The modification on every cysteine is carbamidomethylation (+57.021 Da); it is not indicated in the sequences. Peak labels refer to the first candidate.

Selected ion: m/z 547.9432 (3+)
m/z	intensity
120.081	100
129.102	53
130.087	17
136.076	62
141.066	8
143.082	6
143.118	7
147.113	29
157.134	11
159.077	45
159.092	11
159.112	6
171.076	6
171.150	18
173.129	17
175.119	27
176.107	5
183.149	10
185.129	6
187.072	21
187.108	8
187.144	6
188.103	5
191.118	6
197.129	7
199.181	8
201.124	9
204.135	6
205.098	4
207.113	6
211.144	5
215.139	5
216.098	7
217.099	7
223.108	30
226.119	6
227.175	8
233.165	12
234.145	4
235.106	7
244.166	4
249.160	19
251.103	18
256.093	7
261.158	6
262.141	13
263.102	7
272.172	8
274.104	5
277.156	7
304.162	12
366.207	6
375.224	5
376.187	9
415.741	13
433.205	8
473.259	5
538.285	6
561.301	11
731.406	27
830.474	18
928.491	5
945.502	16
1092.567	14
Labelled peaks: imm. F = 120.08; imm. Y = 136.08; a2+ = 159.08; y1+ = 175.12; b2+ = 187.07; internal-SY-CO = 223.11; internal-IF-CO = 233.17; internal-FD-CO = 235.11; internal-YI-CO = 249.16; internal-SY = 251.10; b3-H2O+ = 256.09; internal-IF = 261.16; internal-FD = 263.10; b3+ = 274.10; internal-YI = 277.16; y2+ = 304.16; y6++ = 366.21; internal-IFD = 376.19; y7++ = 415.74; y3+ = 433.21; y8++ = 473.26; y4+ = 561.30; y6+ = 731.41; y7+ = 830.47; y8+ = 945.50; y9+ = 1092.57
Best hit: DASYIFDVGIKEER
Assignment confidence: 99%
Modifications: none
Calculated mass: 1640.8046 Da
Cleavages seen: 10 of 13
From protein: GH29D-like beta-sandwich domain-containing protein (TDE_1546, Q73MG2)
Location: 338-351
Residues whose order the peaks leave open: D1-A2, Y4-I5, G9-I10

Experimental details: In terms of species, the sample is from Treponema denticola ATCC 35405. Sample details: strain: ATCC 35405. Proteolysis: trypsin. Peptides were fragmented with HCD and the spectra were recorded on Q Exactive.